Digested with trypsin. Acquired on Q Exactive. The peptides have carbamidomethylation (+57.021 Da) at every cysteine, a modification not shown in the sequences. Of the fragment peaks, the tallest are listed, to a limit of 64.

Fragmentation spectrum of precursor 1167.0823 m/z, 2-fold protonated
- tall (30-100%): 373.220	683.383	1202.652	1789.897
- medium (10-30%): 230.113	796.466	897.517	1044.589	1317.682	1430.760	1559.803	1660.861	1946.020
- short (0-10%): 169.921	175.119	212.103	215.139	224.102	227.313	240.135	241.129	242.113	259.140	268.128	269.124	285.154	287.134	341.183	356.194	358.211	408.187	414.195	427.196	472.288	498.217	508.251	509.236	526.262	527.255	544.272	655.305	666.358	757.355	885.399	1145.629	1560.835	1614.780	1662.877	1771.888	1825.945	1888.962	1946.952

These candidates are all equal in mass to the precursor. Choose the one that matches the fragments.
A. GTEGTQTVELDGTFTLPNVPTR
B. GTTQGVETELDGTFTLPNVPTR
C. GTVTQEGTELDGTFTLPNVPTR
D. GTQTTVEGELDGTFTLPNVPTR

The answer is GTTQGVETELDGTFTLPNVPTR, option B.

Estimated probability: 98%
Annotation: {"y1": 175.119, "internal PN": 212.103, "internal TL": 215.139, "internal TQ": 230.113, "b3-H2O": 242.113, "y2-NH3": 259.140, "internal TQG-H2O": 269.124, "internal QGV": 285.154, "internal TQG": 287.134, "y3-NH3": 356.194, "y3": 373.220, "internal QGVE": 414.195, "b5-H2O": 427.196, "y4": 472.288, "b6-H2O": 526.262, "b6": 544.272, "b7-H2O": 655.305, "y6-NH3": 666.358, "y6": 683.383, "y7": 796.466, "b9-H2O": 885.399, "y8": 897.517, "y9": 1044.589, "y10": 1145.629, "y11": 1202.652, "y12": 1317.682, "y13": 1430.760, "y14": 1559.803, "y15": 1660.861, "y16-H2O": 1771.888, "y16": 1789.897, "y17": 1888.962}